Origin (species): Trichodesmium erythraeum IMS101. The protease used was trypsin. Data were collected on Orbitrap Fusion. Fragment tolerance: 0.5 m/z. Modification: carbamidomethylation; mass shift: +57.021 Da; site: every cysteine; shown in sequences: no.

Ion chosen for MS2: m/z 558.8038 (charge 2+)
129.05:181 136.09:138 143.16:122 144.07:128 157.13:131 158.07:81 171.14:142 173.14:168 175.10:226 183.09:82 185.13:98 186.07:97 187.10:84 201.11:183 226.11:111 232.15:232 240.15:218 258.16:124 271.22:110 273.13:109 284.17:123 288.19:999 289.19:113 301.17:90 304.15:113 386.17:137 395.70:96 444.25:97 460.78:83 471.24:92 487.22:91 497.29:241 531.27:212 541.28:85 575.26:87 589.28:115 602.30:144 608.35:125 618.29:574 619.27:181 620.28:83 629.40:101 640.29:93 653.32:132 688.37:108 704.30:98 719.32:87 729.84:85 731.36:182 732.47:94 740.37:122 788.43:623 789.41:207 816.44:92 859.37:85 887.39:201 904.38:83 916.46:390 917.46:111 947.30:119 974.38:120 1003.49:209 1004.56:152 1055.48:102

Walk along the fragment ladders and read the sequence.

The neutral mass of the precursor (m/z 558.8038, 2+) is 1115.593 Da.

Beginning at water plus a proton (19.018), read the y ions from the C-terminus:
y1 175.10: +156.08 = R
y2 288.19: +113.09 = L/I
y? 531.27: +243.08 = perhaps D + K/Q, or E + N, or G + W, or R + S (order unknown)
y? 618.29: +87.02 = S
y? 731.36: +113.07 = L/I
y? 788.43: +57.07 = G
y? 859.37: +70.94 = A
y? 916.46: +57.09 = G
y? 1003.49: +87.03 = S
Going from the last y ion to the whole peptide (MH+): 113.11 = L/I

b ladder from the N-terminus, baseline proton = 1.007:
b2 201.11: +200.10 = perhaps A + E, or L/I + S, or T + V (order unknown)
b3 258.16: +57.05 = G
b? 386.17: +128.01 = perhaps K/Q, or A + G (order unknown)

The steps fix LSGAGLS(243.08 Da)LR, where a mass stands for residues that they leave open. Leu and Ile weigh the same, so both are written L.

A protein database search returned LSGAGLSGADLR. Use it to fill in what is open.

GAD accounts for the 243.08 gap (calc. 243.086).
Its calculated mass is 1115.593 Da, and the precursor gives 1115.593.

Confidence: 99%
Matched peaks: y(1) = 175.10 | y(2) = 288.19 | y(5) = 531.27 | y(6) = 618.29 | y(7) = 731.36 | y(8) = 788.43 | y(9) = 859.37 | y(10) = 916.46 | y(11) = 1003.49 | b(2) = 201.11 | b(3) = 258.16 | b(5) = 386.17 | y(1)-H2O = 157.13 | b(2)-H2O = 183.09 | b(3)-H2O = 240.15 | a(2) = 173.14 | a(4) = 301.17 | y(6) isotope = 619.27 | y(7) isotope = 732.47 | y(8) isotope = 789.41 | y(10) isotope = 917.46 | y(11) isotope = 1004.56